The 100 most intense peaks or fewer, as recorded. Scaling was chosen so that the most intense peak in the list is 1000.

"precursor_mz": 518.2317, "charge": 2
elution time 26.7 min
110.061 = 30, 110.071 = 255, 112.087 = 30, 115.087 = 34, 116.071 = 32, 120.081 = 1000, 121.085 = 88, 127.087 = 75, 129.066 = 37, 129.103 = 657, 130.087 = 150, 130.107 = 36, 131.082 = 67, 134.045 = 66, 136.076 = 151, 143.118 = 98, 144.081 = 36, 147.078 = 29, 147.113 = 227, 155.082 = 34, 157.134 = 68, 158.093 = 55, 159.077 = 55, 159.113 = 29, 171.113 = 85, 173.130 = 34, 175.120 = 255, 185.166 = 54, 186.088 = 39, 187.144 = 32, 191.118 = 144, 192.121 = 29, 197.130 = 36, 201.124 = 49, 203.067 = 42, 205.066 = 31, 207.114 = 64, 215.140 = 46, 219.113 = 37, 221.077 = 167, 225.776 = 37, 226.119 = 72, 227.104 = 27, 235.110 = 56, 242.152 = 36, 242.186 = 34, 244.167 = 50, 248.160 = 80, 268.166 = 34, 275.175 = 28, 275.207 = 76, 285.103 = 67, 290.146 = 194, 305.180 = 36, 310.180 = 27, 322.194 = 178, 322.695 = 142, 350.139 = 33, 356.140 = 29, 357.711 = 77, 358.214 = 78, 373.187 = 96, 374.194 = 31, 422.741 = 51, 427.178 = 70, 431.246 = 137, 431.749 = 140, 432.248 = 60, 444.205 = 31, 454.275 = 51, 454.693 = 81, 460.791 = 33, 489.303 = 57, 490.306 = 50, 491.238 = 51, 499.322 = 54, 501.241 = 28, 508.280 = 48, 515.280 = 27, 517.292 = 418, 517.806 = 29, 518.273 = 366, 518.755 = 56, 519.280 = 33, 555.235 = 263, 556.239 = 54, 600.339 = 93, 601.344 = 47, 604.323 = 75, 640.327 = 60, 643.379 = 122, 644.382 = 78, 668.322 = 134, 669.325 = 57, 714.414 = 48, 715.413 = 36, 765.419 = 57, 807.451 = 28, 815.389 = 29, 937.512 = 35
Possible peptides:
- HM[Oxidation]AAQIFSD (fairly high)
Modifications: oxidation on M2
Monoisotopic mass: 1034.4491 Da
Share of listed intensity explained: 28%
Measured neutral mass: 1034.449 Da
Labelled peaks: 110.071 = immonium H, 120.081 = immonium F, 121.085 = immonium F M+1, 134.045 = y1, 203.067 = y2-H2O, 221.077 = y2, 285.103 = b2, 350.139 = y3-H2O, 356.140 = b3, 427.178 = b4, 491.238 = b5-CH4SO, 555.235 = b5, 556.239 = b5 M+1, 604.323 = b6-CH4SO, 640.327 = a6, 668.322 = b6, 669.325 = b6 M+1, 815.389 = b7

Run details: The sample originates from Triticum aestivum. GFP-tagged wheat proteins TaRACK1B, TaSGT1 and TaHSP90 were transiently expressed in wheat protoplasts and immunoprecipitated to identify their co-purifying interacting proteins by LC-MS/MS. Each run holds the pull-down of one bait protein. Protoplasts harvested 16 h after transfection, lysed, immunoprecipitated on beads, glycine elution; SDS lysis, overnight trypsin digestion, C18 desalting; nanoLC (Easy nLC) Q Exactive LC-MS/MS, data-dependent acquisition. The sample: material: protoplasts; genotype: transient expression of TaSGT1-GFP; treatment: bait TaSGT1-GFP; time: 16 h after transfection; extract: immunoprecipitation eluate. Proteins were digested with trypsin. MS2 fragmentation method: HCD.